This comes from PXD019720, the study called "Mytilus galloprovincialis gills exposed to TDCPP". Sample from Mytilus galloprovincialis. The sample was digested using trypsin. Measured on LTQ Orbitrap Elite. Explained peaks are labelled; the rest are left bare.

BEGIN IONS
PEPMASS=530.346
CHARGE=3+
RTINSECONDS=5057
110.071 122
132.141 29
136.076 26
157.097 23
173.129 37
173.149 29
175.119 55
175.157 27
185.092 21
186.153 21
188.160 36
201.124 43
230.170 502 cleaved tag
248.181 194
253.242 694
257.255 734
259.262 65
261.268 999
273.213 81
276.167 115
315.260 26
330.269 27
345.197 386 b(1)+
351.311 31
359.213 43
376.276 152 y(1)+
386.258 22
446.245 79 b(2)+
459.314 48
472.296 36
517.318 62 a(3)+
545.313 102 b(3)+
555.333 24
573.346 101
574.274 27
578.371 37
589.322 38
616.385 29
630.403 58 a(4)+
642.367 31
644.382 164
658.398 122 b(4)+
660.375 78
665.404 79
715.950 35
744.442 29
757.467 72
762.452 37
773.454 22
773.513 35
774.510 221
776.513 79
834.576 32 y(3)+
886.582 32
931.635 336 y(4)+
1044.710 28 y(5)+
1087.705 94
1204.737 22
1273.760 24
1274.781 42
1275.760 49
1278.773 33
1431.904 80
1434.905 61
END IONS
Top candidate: (tmt)-N(deam)TVIPTK(tmt)K(tmt) (secure)
Modified residues: a TMT 6/10/11-plex tag on the N-terminus, deamidation on N1, a TMT 6/10/11-plex tag on K7 and a TMT 6/10/11-plex tag on K8
Elemental formula: C64[13C]12H132N13[15N]3O19
Calculated mass: 1588.0168 Da
Cleavages seen: 6 of 7
Observed mass: 1588.016 Da